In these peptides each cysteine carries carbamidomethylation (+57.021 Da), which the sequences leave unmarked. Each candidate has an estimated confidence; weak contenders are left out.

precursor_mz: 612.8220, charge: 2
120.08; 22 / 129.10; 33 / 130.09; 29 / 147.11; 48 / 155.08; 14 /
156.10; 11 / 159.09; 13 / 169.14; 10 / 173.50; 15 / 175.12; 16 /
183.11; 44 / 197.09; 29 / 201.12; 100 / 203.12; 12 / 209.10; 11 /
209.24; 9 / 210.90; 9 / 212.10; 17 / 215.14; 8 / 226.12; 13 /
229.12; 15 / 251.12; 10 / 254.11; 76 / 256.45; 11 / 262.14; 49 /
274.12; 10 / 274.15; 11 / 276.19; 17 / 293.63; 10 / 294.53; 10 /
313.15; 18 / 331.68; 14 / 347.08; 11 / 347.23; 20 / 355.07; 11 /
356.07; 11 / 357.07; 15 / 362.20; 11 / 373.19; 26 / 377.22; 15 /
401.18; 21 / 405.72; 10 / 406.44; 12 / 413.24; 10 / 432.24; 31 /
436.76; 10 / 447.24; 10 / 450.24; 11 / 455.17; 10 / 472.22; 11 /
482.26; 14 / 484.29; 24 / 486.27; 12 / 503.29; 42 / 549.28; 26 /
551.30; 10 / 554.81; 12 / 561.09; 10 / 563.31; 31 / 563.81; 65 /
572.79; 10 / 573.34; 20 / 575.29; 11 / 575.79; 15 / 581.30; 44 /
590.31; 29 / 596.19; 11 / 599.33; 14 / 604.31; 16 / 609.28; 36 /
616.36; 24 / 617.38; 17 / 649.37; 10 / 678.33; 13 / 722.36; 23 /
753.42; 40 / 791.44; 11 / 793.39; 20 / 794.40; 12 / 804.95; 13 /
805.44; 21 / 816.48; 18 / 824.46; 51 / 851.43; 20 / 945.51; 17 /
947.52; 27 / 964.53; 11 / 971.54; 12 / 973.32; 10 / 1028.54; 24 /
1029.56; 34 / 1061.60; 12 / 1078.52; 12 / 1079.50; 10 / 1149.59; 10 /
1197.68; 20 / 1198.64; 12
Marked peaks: {"147.11": "y1", "262.14": "y2", "432.24": "y4", "503.29": "y5", "616.36": "y6", "753.42": "y7", "377.22": "y7²⁺", "824.46": "y8", "971.54": "y9", "486.27": "y9²⁺", "1028.54": "y10", "563.31": "y11²⁺", "197.09": "b2", "254.11": "b3", "401.18": "b4", "472.22": "b5", "609.28": "b6", "722.36": "b7", "793.39": "b8", "482.26": "b10²⁺", "1078.52": "b11", "129.10": "y1-H2O", "130.09": "y1-NH3", "599.33": "y6-NH3", "226.12": "a3", "373.19": "a4", "604.31": "precursor-NH3²⁺", "120.08": "imm. F"}
Leading candidate: [Formyl]-APGFAHLAGLDK
Assignment confidence: 0.90
PTMs: formylation on the N-terminus
Monoisotopic mass: 1223.6299 Da
Mass error: -0.3 ppm
Intensity explained: 40%
Backbone bonds with an ion: 10 of 11
Observed mass: 1223.629 Da
Order taken from the database: G9-L10

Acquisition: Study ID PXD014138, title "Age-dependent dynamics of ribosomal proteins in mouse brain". Biological source: Mus musculus. Sample conditions: strain: CD-1 IGS. Enzyme: trypsin. Instrument | Orbitrap Fusion.